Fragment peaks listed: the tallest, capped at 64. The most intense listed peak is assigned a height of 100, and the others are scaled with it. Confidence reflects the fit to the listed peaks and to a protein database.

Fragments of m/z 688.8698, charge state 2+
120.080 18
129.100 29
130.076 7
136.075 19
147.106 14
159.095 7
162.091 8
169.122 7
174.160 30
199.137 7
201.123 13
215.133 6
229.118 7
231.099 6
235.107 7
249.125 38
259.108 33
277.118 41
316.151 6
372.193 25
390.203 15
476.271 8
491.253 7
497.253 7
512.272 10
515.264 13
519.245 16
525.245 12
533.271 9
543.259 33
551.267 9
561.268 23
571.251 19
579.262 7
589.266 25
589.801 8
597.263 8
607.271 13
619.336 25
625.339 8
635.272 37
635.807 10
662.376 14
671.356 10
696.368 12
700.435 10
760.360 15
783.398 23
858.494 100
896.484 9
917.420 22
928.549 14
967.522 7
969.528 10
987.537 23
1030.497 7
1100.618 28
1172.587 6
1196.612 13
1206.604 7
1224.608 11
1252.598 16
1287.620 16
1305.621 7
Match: (+26.02)-YSLEPVSVELSK (prob. 0.80)
Precursor neutral mass: 1375.725 Da
Fragment matches:
y8 858.49
b2 277.12
a2 249.13
b2-H2O 259.11
y10 1100.62
b3-H2O 372.19
y9 987.54
Imm-Y 136.08
b4 519.25
b3 390.20
y6 662.38
internal PVSVE 512.27
y9-H2O 969.53
a1 162.09
y4 476.27
a4 491.25
internal SVE 316.15

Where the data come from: Enzyme: trypsin.